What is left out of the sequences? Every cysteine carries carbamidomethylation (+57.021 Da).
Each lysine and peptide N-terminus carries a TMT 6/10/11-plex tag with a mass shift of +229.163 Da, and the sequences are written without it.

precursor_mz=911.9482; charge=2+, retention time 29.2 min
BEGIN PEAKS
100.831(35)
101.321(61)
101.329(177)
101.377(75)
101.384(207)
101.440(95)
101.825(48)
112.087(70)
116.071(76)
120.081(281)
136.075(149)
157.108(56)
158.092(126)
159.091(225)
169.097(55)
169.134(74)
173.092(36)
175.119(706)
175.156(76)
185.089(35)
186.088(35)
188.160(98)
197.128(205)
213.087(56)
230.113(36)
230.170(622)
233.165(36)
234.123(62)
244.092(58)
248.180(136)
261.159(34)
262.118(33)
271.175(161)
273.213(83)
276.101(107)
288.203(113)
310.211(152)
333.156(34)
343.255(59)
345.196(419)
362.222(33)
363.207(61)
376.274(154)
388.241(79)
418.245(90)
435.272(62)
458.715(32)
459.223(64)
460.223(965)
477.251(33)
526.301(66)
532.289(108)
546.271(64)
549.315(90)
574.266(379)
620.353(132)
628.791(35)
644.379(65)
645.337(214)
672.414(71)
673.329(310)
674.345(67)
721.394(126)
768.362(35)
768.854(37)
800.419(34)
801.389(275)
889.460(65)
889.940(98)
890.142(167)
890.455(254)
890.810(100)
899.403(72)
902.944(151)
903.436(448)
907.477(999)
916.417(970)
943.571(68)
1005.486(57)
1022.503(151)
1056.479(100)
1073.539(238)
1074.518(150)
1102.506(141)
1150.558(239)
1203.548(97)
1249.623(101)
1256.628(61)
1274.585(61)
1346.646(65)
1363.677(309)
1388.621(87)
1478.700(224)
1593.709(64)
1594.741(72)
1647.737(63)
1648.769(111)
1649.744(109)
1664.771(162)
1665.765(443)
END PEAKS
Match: DDNVQDWTANFLR
How sure: secure
Molecular formula: C77[13C]4H120N21[15N]O26; Monoisotopic mass: 1821.8849 Da; Precursor neutral mass: 1821.882 Da
Fragment annotation:
- immonium R-NH3, 112.087
- immonium F, 120.081
- y1-H2O, 157.108
- y1-NH3, 158.092
- immonium W, 159.091
- int TA, 173.092
- y1, 175.119
- int AN, 186.088
- cleaved tag, 230.170
- int FL-CO, 233.165
- int NF-CO, 234.123
- int QD, 244.092
- int FL, 261.159
- int NF, 262.118
- y2-NH3, 271.175
- y2, 288.203
- int ANF, 333.156
- b1, 345.196
- y3-NH3, 418.245
- y3, 435.272
- b2, 460.223
- y4-NH3, 532.289
- a3, 546.271
- y4, 549.315
- b3, 574.266
- y5, 620.353
- a4, 645.337
- b4, 673.329
- y6, 721.394
- b5, 801.389
- y7-H2O, 889.460
- y7-NH3, 890.455
- b6-NH3, 899.403
- precursor-H2O++, 902.944
- precursor-NH3++, 903.436
- y7, 907.477
- b6, 916.417
- y8-NH3, 1005.486
- y8, 1022.503
- b7, 1102.506
- y9, 1150.558
- b8, 1203.548
- y10, 1249.623
- b9, 1274.585
- y11-NH3, 1346.646
- y11, 1363.677
- b10, 1388.621
- y12, 1478.700
- b12, 1648.769

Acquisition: Sample origin: Qipengyuania flava. Cells lysed in 8 M urea with sonication, reduced, alkylated and digested with trypsin; TMT labelled; high-pH reversed-phase fractionation into 18 fractions; nanoLC-MS/MS on a Q Exactive Plus with an EASY-nLC 1000. The peptides result from digestion with trypsin. Acquisition: HCD on Q Exactive Plus.